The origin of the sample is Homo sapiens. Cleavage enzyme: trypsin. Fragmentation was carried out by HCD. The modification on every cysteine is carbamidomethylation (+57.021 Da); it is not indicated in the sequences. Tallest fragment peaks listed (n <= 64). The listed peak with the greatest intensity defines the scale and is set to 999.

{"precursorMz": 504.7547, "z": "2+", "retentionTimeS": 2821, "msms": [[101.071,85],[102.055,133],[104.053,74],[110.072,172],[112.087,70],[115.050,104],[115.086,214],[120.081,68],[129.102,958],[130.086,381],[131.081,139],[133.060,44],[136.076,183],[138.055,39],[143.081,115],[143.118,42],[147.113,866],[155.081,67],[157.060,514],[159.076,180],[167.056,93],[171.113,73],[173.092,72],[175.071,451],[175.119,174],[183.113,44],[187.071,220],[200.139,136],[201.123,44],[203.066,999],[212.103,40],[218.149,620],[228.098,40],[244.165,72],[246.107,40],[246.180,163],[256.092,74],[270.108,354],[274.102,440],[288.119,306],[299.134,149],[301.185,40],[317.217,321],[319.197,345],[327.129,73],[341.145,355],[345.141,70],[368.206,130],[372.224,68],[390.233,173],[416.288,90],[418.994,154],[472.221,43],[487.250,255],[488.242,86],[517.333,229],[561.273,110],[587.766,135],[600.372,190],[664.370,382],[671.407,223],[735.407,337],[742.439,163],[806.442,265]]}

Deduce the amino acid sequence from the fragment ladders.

The neutral mass is 1007.495 Da for the 2+ precursor at m/z 504.7547.

y ladder as read from the C-terminus, with water plus a proton (19.018) as the base:
y1 147.113: +128.095 = K
y2 246.180: +99.067 = V
y3 317.217: +71.037 = A
y4 416.288: +99.071 = V
y5 517.333: +101.045 = T
y6 664.370: +147.037 = M(+15.99)
y7 735.407: +71.037 = A
y8 806.442: +71.035 = A
Difference between MH+ and the last y ion: 202.06 = a gap that may be A + M, or D + S (this step gives no order)

b series, N-terminal end first, starting from the mass of a proton (1.007):
b2 203.066: +202.059 = a gap that may be A + M, or D + S (this step gives no order)
b3 274.102: +71.036 = A
b4 345.141: +71.039 = A

Partial sequence: [202.059]AAM[Oxidation]TVAVK.

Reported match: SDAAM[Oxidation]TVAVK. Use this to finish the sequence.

SD weighs 202.059, for the gap of 202.059.
The peptide's calculated mass is 1007.496 Da.

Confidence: 0.99
What each peak is: {"y1+": 147.113, "y2+": 246.180, "y3+": 317.217, "y4+": 416.288, "y5+": 517.333, "y6+": 664.370, "y7+": 735.407, "y7++": 368.206, "y8+": 806.442, "b2+": 203.066, "b3+": 274.102, "b4+": 345.141, "y1-H2O+": 129.102, "y1-NH3+": 130.086, "y6-CH4SO+": 600.372, "y7-CH4SO+": 671.407, "y8-CH4SO+": 742.439, "b3-H2O+": 256.092, "b4-H2O+": 327.129, "a2+": 175.071, "a3+": 246.107, "internal AA-CO": 115.086, "internal AA": 143.081, "internal VA-CO": 143.118, "internal DA-CO": 159.076, "internal VA": 171.113, "internal TV-H2O": 183.113, "internal DA": 187.071, "internal TV": 201.123, "imm(M)": 104.053}